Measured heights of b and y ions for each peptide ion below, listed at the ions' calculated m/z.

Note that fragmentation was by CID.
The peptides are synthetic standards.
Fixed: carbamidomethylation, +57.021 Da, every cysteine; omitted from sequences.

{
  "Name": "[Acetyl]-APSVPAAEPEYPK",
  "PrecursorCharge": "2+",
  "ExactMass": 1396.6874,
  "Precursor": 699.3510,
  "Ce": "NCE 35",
  "masses": [244.166, 298.140, 397.208, 407.229, 452.724, 494.261, 501.251, 536.271, 550.785, 565.298, 594.301, 633.324, 636.335, 642.827, 762.367, 765.378, 833.404, 862.430, 904.441, 1001.494, 1100.562, 1154.536],
  "heights": [4, 3, 10, 1, 2, 2, 4, 2, 2, 2, 2, 10, 4, 48, 7, 5, 3, 1, 3, 100, 1, 6],
  "assignment": ["y2", "b3", "b4", "y3", "y8++", "b5", "y9++", "y4", "y10++", "b6", "y11++", "y5", "b7", "y12++", "y6", "b8", "y7", "b9", "y8", "y9", "y10", "b11"]
}

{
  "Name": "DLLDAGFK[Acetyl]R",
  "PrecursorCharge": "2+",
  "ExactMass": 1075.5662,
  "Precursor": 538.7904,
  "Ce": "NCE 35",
  "masses": [175.119, 229.118, 342.202, 345.224, 424.735, 457.229, 481.277, 492.293, 528.266, 549.314, 585.288, 620.352, 732.356, 735.378, 848.462, 902.462],
  "heights": [5, 44, 28, 15, 61, 29, 3, 21, 48, 82, 14, 47, 10, 100, 44, 12],
  "assignment": ["y1", "b2", "b3", "y2", "y7++", "b4", "y8++", "y3", "b5", "y4", "b6", "y5", "b7", "y6", "y7", "b8"]
}

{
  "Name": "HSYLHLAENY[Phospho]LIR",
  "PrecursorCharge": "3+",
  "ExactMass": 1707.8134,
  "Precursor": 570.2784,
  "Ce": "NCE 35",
  "masses": [175.119, 201.147, 225.098, 251.126, 288.203, 319.656, 322.662, 376.198, 379.683, 388.162, 401.287, 411.716, 444.205, 476.238, 479.723, 501.246, 533.259, 536.265, 604.795, 638.305, 644.317, 654.774, 661.337, 711.316, 742.869, 751.389, 758.360, 767.858, 786.385, 822.426, 887.402, 951.468, 958.439, 1065.511, 1071.523],
  "heights": [22, 7, 13, 4, 16, 87, 4, 96, 6, 11, 15, 60, 28, 64, 23, 68, 65, 88, 29, 79, 27, 41, 11, 36, 54, 13, 61, 15, 100, 10, 32, 5, 92, 2, 17],
  "assignment": ["y1", "y3++", "b2", "b4++", "y2", "b5++", "y4++", "b6++", "y5++", "b3", "y3", "b7++", "y6++", "b8++", "y7++", "b4", "b9++", "y8++", "y9++", "b5", "y4", "b10++", "y10++", "b11++", "y11++", "b6", "y5", "b12++", "y12++", "b7", "y6", "b8", "y7", "b9", "y8"]
}

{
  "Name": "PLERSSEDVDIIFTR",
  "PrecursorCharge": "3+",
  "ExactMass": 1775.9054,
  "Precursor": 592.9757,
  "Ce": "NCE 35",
  "masses": [211.144, 268.663, 276.167, 325.205, 335.680, 340.187, 382.719, 400.201, 423.235, 432.253, 457.714, 496.288, 507.249, 536.319, 554.288, 564.762, 583.320, 621.304, 649.403, 670.352, 677.846, 719.370, 751.380, 764.430, 783.892, 799.394, 801.904, 840.434, 863.499, 914.421, 978.525, 1013.490, 1128.517, 1241.601],
  "heights": [2, 2, 6, 3, 2, 3, 2, 4, 66, 2, 65, 2, 27, 92, 1, 100, 9, 37, 29, 3, 20, 3, 4, 57, 29, 5, 3, 11, 6, 15, 3, 10, 20, 6],
  "assignment": ["b2", "y4++", "y2", "y5++", "b6++", "b3", "y6++", "b7++", "y3", "y7++", "b8++", "b4", "b9++", "y4", "y9++", "b10++", "b5", "b11++", "y5", "b6", "b12++", "y12++", "b13++", "y6", "y13++", "b7", "b14++", "y14++", "y7", "b8", "y8", "b9", "b10", "b11"]
}

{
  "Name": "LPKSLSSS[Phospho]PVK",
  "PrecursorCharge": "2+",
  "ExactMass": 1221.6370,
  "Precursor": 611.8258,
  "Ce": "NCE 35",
  "masses": [211.144, 246.181, 339.239, 342.652, 343.234, 399.194, 426.271, 440.712, 442.710, 489.239, 506.757, 510.232, 538.773, 539.355, 555.284, 597.264, 626.387, 684.296, 713.419, 797.380, 880.418, 884.412, 1012.507, 1076.539, 1109.560],
  "heights": [6, 2, 19, 1, 24, 2, 9, 4, 5, 1, 100, 7, 9, 17, 93, 10, 7, 18, 3, 11, 6, 48, 15, 15, 1],
  "assignment": ["b2", "y2", "b3", "y6++", "y3", "y7++", "b4", "b8++", "y8++", "b9++", "y9++", "y4", "b10++", "b5", "y10++", "y5", "b6", "y6", "b7", "y7", "b8", "y8", "y9", "b10", "y10"]
}